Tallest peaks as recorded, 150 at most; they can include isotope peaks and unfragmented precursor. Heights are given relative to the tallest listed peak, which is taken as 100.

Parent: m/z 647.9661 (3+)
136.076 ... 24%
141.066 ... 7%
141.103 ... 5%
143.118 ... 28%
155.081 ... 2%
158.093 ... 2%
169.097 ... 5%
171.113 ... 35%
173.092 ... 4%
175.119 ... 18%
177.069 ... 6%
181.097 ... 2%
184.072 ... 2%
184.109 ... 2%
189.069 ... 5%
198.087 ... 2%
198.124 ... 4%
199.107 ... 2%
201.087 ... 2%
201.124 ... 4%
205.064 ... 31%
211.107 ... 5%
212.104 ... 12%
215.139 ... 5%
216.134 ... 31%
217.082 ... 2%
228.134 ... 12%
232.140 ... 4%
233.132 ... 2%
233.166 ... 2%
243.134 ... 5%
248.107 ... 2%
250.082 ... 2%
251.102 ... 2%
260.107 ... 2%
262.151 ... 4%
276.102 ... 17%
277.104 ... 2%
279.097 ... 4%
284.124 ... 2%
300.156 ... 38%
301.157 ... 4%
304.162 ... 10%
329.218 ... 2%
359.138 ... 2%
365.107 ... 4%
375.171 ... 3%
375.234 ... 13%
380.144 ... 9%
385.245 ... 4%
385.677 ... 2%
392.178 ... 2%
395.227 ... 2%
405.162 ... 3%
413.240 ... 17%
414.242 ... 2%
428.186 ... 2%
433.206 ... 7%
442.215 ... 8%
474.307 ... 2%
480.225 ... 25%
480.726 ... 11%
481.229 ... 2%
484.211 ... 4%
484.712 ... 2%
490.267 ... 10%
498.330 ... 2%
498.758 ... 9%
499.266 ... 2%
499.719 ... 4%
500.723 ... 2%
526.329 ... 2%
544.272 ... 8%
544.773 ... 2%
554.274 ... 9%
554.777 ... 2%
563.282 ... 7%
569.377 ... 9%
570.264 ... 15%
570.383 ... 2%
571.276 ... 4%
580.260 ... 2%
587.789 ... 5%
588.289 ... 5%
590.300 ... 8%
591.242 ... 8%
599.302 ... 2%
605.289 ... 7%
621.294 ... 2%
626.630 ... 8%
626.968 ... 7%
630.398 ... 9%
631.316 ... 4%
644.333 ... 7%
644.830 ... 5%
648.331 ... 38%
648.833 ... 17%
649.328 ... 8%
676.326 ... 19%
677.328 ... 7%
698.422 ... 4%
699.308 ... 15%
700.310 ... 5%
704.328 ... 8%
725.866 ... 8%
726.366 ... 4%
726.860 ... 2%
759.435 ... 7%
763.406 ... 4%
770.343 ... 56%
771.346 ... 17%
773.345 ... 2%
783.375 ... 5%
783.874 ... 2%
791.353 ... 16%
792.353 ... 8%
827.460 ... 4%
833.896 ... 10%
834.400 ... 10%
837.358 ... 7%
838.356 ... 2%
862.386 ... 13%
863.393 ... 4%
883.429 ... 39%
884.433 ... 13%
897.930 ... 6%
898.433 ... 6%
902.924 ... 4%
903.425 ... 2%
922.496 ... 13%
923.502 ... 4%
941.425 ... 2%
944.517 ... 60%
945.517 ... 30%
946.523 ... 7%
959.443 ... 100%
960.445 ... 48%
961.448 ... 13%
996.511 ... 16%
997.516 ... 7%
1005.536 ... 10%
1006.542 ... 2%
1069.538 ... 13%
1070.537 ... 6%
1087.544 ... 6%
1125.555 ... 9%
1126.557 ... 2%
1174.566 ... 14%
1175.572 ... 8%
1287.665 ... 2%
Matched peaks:
- 136.076: imm. Y
- 141.066: b2-CH4SO
- 158.093: y1-NH3
- 175.119: y1
- 177.069: a2
- 205.064: b2
- 212.104: b3-CH4SO
- 248.107: a3
- 276.102: b3
- 277.104: b3 isotope
- 284.124: int PAD
- 329.218: int LSK
- 359.138: b4-H2O
- 375.234: y3
- 380.144: int TDY
- 480.225: y9++
- 480.726: y9++ isotope
- 481.229: y9++ 2nd isotope
- 490.267: y4
- 544.272: y10++
- 544.773: y10++ isotope
- 587.789: y11++
- 588.289: y11++ isotope
- 591.242: b6-CH4SO
- 605.289: y5
- 626.630: parent-CH4SO+++
- 626.968: parent-CH4SO+++ isotope
- 644.333: y12++
- 644.830: y12++ isotope
- 676.326: y6
- 677.328: y6 isotope
- 704.328: b7-CH4SO
- 725.866: y13++
- 726.366: y13++ isotope
- 773.345: y7-H2O
- 783.375: y14++
- 783.874: y14++ isotope
- 791.353: y7
- 792.353: y7 isotope
- 833.896: y15++
- 834.400: y15++ isotope
- 862.386: y8
- 863.393: y8 isotope
- 897.930: y17++
- 898.433: y17++ isotope
- 941.425: y9-H2O
- 959.443: y9
- 960.445: y9 isotope
- 961.448: y9 2nd isotope
- 1069.538: y10-H2O
- 1070.537: y10-H2O isotope
- 1087.544: y10
- 1174.566: y11
- 1175.572: y11 isotope
- 1287.665: y12
First choice: M(ox)GATDYLSKPADADDVTR, firm
Modified residues: oxidation on M1 | Formula: C80H128N22O32S | Intensity explained: 43% | Cleavages seen: 16 of 17 | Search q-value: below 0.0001 | Source protein: Photosynthetic apparatus regulatory protein RegA (Pden_2781, A1B5S1) | Residues: 103-120 | Observed mass: 1940.876 Da | Order taken from the database: V16-T17
Probable second peptide in the scan: VQM(ox)YEGVVISR, 2+, precursor 648.83. Ions: b2 228.134, y2 262.151, b3 375.171, y4 474.307, y6 630.398, y7 759.435, y8 922.496

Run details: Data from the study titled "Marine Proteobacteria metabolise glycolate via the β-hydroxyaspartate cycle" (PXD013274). The sample originates from Paracoccus denitrificans PD1222. Sample details: strain: PD1222; material: cells; time: mid-exponential phase; extract: SDS lysate, tryptic peptides (SP3). Digested with trypsin. Instrument = Q Exactive.